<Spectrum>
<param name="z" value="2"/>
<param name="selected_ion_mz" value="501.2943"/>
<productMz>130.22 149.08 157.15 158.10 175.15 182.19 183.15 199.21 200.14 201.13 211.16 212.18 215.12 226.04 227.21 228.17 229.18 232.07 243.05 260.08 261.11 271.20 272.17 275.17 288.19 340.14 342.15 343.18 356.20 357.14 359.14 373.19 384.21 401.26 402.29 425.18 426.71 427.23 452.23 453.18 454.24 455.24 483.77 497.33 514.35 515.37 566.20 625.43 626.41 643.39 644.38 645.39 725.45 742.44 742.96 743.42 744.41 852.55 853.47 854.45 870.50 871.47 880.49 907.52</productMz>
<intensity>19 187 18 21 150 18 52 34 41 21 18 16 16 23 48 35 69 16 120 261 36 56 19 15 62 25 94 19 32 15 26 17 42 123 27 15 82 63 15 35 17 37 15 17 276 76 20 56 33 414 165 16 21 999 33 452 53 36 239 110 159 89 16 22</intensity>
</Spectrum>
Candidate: MQVEILLR (99%)
Modified residues: none
Monoisotopic mass: 1000.5739 Da
Precursor mass error: +0.1 ppm
Bonds covered: 7 of 7
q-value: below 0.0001
Source protein: YlqD protein (Tery_1830, Q114I8)
Protein positions: 131-138
Species: Trichodesmium erythraeum
Precursor neutral mass: 1000.574 Da
Fragment matches:
158.10 y(1)-NH3
175.15 y(1)
243.05 b(2)-NH3
260.08 b(2)
271.20 y(2)-NH3
288.19 y(2)
342.15 b(3)-NH3
359.14 b(3)
384.21 y(3)-NH3
401.26 y(3)
402.29 y(3) 13C
426.71 y(7)-H2O^2
514.35 y(4)
515.37 y(4) 13C
625.43 y(5)-H2O
643.39 y(5)
644.38 y(5) 13C
725.45 y(6)-NH3
742.44 y(6)
852.55 y(7)-H2O
853.47 y(7)-NH3
854.45 y(7)-NH3 13C
870.50 y(7)
871.47 y(7) 13C

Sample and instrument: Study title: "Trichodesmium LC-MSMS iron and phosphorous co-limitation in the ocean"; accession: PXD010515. Species of origin: Trichodesmium erythraeum IMS101. Digestion of the proteins employed trypsin. Mass spectrometer used: Orbitrap Fusion. Fragments were measured at unit resolution, so match them within 0.5 m/z.